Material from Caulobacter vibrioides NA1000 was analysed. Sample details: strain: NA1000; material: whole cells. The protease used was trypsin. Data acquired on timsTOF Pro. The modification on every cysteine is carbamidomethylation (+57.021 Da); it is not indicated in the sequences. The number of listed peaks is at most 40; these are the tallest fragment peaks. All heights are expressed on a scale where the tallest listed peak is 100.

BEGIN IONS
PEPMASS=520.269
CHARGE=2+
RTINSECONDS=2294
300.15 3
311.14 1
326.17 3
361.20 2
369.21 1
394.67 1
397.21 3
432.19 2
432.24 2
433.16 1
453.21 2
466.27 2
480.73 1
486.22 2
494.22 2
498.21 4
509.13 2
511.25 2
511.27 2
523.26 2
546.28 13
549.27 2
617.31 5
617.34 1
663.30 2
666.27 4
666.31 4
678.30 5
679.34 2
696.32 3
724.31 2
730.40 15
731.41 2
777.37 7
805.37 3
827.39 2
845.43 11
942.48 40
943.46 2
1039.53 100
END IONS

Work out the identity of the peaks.
361.20 y2
432.24 y3
546.28 y4
617.31 y5
730.40 y6
845.43 y7
942.48 y8
679.34 b7
511.27 prec-H2O^2+
1039.53 prec
397.21 PDLA internal

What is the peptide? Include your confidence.
1) PPDLANAWR, 0.99